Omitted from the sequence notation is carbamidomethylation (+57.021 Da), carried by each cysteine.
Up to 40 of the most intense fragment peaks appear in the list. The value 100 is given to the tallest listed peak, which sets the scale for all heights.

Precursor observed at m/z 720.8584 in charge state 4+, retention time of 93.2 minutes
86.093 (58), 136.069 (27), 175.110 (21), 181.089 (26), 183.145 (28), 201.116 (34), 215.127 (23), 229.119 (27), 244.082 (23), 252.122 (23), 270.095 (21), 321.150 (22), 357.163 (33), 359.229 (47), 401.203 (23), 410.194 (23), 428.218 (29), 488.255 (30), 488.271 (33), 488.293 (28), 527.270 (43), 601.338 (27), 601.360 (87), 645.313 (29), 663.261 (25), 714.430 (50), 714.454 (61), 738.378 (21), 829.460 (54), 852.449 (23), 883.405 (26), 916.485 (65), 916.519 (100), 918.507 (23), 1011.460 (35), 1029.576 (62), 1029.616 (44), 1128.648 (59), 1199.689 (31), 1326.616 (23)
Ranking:
1. VGETLYYGAGAGGEPTASAVISDIIEIAR (confidence 0.90)
PTMs: none; Molecular formula: C127H202N32O44; Precursor mass error: -17.6 ppm; Explained intensity: 46%; From protein: Homoserine dehydrogenase (hom, P56429); Protein's organism: Helicobacter pylori; Order taken from the database: V1-G8, A9-G10, A11-S18, I27-R29
Fragment matches:
y3+ 359.23
y4+ 488.27
y5+ 601.36
y6+ 714.45
y7+ 829.46
y8+ 916.52
y9+ 1029.58
y10+ 1128.65
y11+ 1199.69
b8+ 883.41
b10+ 1011.46
b6-H2O+ 645.31
immonium L/I 86.09

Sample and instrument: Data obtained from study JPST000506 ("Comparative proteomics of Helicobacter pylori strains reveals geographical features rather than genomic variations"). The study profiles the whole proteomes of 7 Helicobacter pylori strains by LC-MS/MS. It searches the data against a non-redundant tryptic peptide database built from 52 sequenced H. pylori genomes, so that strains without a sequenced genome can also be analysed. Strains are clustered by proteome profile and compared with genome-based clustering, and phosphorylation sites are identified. Conditions of this sample: organism: Helicobacter pylori. The digest was prepared with trypsin.